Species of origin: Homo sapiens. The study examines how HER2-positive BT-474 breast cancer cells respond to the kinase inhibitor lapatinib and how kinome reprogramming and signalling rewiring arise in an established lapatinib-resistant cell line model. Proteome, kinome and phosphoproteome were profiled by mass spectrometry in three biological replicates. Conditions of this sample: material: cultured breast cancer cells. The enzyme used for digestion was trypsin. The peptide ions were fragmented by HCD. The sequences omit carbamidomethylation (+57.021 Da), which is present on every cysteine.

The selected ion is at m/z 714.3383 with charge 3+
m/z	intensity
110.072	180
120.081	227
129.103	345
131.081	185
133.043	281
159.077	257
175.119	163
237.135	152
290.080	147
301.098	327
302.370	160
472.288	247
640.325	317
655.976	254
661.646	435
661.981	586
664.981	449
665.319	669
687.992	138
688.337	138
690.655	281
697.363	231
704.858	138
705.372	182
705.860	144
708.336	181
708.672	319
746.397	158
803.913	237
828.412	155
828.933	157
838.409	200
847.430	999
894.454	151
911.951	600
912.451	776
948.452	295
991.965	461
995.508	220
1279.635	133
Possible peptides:
  ASCESDVLHFTSTTTSKNR	very high
PTMs: only the fixed ones
Formula: C87H141N27O34S
Calculated monoisotopic mass: 2139.9855 Da
Precursor error: +3.5 ppm
Intensity explained: 65%
Backbone bonds with an ion: 10 of 18
Protein: Insulin-like growth factor 1 receptor (IGF1R, P08069)
Residues whose order the peaks leave open: V7-L8, H9-F10, S12-N18
Annotated peaks: immonium H (110.072), immonium F (120.081), a2 (131.081), immonium C(cam) (133.043), b2 (159.077), y1 (175.119), internal CE (290.080), b3-H2O (301.098), y11²⁺ (640.325), y17³⁺ (661.646), y17³⁺ 13C (661.981), y18³⁺ (690.655), precursor-H2O³⁺ (708.336), precursor-H2O³⁺ 13C (708.672), y13²⁺ (746.397), y14²⁺ (803.913), y15²⁺ (847.430), y8 (894.454), y16²⁺ (911.951), y16²⁺ 13C (912.451), y17²⁺ (991.965), y9 (995.508), y11 (1279.635)